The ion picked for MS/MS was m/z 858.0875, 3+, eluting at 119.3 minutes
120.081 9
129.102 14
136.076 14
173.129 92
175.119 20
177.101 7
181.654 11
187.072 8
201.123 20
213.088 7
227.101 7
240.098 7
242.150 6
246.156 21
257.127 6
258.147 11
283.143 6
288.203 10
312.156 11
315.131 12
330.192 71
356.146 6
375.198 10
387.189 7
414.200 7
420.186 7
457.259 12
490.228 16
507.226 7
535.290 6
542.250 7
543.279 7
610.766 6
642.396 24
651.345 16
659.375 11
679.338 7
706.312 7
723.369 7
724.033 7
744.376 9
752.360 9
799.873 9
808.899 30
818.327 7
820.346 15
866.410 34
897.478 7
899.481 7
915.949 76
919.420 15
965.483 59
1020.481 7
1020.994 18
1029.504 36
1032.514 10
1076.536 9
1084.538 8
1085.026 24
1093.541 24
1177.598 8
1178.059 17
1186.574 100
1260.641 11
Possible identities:
1) TVGEQQVVDEADRLIVNTDDEAR: 99%
Monoisotopic mass: 2571.2413 Da; Error: -0.2 ppm; Matched intensity: 66%; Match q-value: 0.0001; Observed mass: 2571.241 Da
Labelled peaks:
- a2, 173.13
- y1, 175.12
- internal GE, 187.07
- b2, 201.12
- y2, 246.16
- internal QQ, 257.13
- b3, 258.15
- internal GEQ, 315.13
- y3, 375.20
- b4, 387.19
- internal VGEQ, 414.20
- y4, 490.23
- y11^2, 651.35
- y6, 706.31
- y13^2, 744.38
- y14^2, 808.90
- y7, 820.35
- y15^2, 866.41
- y16^2, 915.95
- y8, 919.42
- y17^2, 965.48
- y18-NH3^2, 1020.99
- y18^2, 1029.50
- y9, 1032.51
- y19-H2O^2, 1084.54
- y19-NH3^2, 1085.03
- y19^2, 1093.54
- y21-NH3^2, 1178.06
- y21^2, 1186.57

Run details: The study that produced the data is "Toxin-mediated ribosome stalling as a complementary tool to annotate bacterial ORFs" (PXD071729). The sample material stems from Mycobacterium tuberculosis H37Rv. Proteins were proteolysed with trypsin. Instrument used: Orbitrap Eclipse.